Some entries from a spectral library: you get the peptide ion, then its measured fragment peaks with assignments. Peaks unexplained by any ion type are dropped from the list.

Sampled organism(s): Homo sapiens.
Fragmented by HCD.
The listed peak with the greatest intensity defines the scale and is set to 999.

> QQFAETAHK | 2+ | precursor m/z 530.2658
110.072/233 [imm. H] 120.081/668 [imm. F] 147.113/155 [y1]
239.115/299 [b2-H2O] 240.099/794 [b2-NH3] 257.125/190 [b2]
266.163/232 [y2-H2O] 284.172/129 [y2] 387.170/582 [b3-NH3]
456.260/829 [y4] 585.302/282 [y5] 656.344/539 [y6]
803.407/999 [y7]
Confidence: high

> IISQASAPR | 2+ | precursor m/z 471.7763
175.120/36 [y1] 199.182/616 [a2] 201.126/16 [internal-IS]
216.100/82 [internal-SQ] 227.177/126 [b2] 255.148/103 [y2-NH3]
272.174/81 [y2] 287.138/44 [internal-SQA] 306.169/14 [y6-H2O^2]
314.211/13 [b3] 326.184/12 [y3-NH3] 343.211/24 [y3]
430.244/188 [y4] 501.282/314 [y5] 612.315/44 [y6-NH3]
629.344/98 [y6] 698.369/23 [y7-H2O] 699.354/46 [y7-NH3]
716.375/999 [y7] 829.460/46 [y8]
Confidence: high

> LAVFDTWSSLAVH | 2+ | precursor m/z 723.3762
110.072/121 [imm. H] 120.081/503 [imm. F] 143.118/89 [internal-AV-CO]
156.077/390 [y1] 157.133/258 [a2] 159.091/134 [imm. W]
171.113/88 [internal-AV] 185.128/999 [b2] 201.123/101 [internal-SL]
219.149/232 [internal-VF-CO] 235.106/61 [internal-FD-CO] 247.144/140 [internal-VF]
255.145/160 [y2] 263.102/94 [internal-FD] 284.197/376 [b3]
326.182/133 [y3] 359.195/57 [internal-SSLA] 362.170/133 [internal-VFD]
364.150/56 [internal-FDT] 439.268/61 [y4] 526.299/159 [y5]
613.331/348 [y6] 799.407/303 [y7] 900.456/288 [y8]
997.471/82 [y9-H2O] 1007.485/71 [b9] 1015.484/425 [y9]
1144.544/61 [y10-H2O] 1162.554/468 [y10] 1261.620/101 [y11]
Confidence: high

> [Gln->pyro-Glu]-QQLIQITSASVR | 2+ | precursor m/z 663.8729
175.119/54 [y1] 199.181/63 [internal-LI-CO] 227.176/20 [internal-LI]
240.098/138 [b2] 242.151/86 [internal-QL] 274.189/23 [y2]
325.187/170 [a3] 343.200/13 [internal-QIT] 353.183/899 [b3]
355.234/57 [internal-QLI] 361.220/137 [y3] 422.238/71 [y8-H2O^2]
431.243/52 [y8^2] 432.258/79 [y4] 438.272/314 [a4]
466.267/450 [b4] 487.787/40 [y9^2] 519.289/234 [y5]
594.325/149 [b5] 620.337/743 [y6] 707.414/173 [b6]
733.422/559 [y7] 808.456/46 [b7] 843.467/14 [y8-H2O]
844.447/72 [y8-NH3] 861.482/999 [y8] 974.564/104 [y9]
Confidence: high

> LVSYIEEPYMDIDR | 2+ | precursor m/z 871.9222
136.076/78 [imm. Y] 175.119/45 [y1] 185.166/235 [a2]
213.160/318 [b2] 223.108/420 [internal-SY-CO] 251.103/291 [internal-SY]
290.147/51 [y2] 300.192/207 [b3] 364.187/105 [internal-SYI]
445.245/254 [b4-H2O] 576.340/98 [b5] 816.417/89 [b7-H2O]
909.413/999 [y7] 1038.457/365 [y8] 1167.500/920 [y9]
1280.577/325 [y10] 1281.586/331 [y10 isotope] 1530.672/211 [y12]
1531.681/313 [y12 isotope]
Confidence: high